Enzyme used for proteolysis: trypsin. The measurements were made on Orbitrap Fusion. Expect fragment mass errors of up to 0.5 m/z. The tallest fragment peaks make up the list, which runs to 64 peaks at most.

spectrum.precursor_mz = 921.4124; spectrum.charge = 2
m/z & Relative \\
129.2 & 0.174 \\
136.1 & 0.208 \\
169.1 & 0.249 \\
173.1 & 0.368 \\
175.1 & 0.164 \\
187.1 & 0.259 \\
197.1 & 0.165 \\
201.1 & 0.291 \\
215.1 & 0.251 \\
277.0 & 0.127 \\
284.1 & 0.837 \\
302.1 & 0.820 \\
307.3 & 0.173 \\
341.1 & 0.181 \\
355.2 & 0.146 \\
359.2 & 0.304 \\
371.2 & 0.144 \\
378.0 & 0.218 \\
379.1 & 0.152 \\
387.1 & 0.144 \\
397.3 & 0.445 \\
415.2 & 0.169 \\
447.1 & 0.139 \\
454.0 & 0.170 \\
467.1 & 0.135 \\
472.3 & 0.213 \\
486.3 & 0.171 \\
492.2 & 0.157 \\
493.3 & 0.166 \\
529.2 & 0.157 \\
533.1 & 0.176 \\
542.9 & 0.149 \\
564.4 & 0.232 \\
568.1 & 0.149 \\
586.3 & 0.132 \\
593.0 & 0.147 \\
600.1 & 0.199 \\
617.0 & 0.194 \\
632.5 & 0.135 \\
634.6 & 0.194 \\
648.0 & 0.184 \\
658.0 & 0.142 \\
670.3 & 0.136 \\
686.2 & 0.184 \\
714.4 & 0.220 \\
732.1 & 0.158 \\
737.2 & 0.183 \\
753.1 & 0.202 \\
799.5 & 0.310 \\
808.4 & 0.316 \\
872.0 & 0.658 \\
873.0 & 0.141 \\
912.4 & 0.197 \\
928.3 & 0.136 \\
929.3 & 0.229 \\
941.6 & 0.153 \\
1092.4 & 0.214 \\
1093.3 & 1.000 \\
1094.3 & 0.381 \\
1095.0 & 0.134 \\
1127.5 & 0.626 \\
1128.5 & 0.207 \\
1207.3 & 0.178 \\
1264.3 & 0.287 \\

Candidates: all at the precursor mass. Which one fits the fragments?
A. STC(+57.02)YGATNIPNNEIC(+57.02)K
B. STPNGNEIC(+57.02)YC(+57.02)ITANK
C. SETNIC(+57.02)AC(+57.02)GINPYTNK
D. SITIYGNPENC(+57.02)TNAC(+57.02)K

Pick D, SITIYGNPENC(+57.02)TNAC(+57.02)K.

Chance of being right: 0.99
Explained peaks: y9 = 1093.3, b3-H2O = 284.1, b3 = 302.1, b4-H2O = 397.3, y9 isotope = 1094.3, a2 = 173.1, b2 = 201.1, y11 = 1264.3, y12²⁺ = 714.4, y3 = 378.0, Y immonium = 136.1, y6 = 753.1, parent-H2O²⁺ = 912.4, y10 = 1207.3, y2 = 307.3, b4 = 415.2, y4 = 492.2, y5 = 593.0, a4 = 387.1